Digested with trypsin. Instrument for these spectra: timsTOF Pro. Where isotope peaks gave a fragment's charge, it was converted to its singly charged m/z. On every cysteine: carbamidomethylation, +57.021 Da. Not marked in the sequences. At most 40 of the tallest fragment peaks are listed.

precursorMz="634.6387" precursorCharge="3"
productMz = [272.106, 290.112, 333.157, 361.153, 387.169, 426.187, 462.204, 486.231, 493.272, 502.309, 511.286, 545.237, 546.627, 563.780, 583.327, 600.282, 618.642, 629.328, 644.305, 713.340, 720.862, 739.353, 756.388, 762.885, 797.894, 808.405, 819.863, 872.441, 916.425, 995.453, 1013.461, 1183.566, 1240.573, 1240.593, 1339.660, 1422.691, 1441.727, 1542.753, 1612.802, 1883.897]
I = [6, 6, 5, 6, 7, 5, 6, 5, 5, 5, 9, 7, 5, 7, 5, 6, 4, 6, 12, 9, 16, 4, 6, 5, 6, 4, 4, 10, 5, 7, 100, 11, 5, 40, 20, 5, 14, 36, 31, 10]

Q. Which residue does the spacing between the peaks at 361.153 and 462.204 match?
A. The observed gap, 101.051, agrees with the residue mass of threonine (T), 101.048.

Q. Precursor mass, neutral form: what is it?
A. 1900.894 Da, which is the difference m/z − 1.00728 multiplied by 3.

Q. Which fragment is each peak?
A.
* 272.11 = b3-H2O
* 290.11 = b3
* 361.15 = b4
* 462.20 = b5
* 545.24 = b6-H2O
* 563.78 = y9^2+
* 644.31 = b7-H2O
* 720.86 = y13^2+
* 739.35 = y6-NH3
* 756.39 = y6
* 797.89 = y15-H2O^2+
* 916.43 = y7
* 995.45 = y8-H2O
* 1013.46 = y8
* 1183.57 = y10
* 1240.59 = y11
* 1339.66 = y12
* 1422.69 = y13-H2O
* 1612.80 = y15

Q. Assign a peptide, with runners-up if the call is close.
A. GTMATTVGGLPCQAWSHK (prob. 99%)

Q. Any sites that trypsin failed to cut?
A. No missed cleavages.

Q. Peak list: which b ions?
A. b3, b4 and b5.

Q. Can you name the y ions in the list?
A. y6, y7, y8, y9, y10, y11, y12, y13 and y15.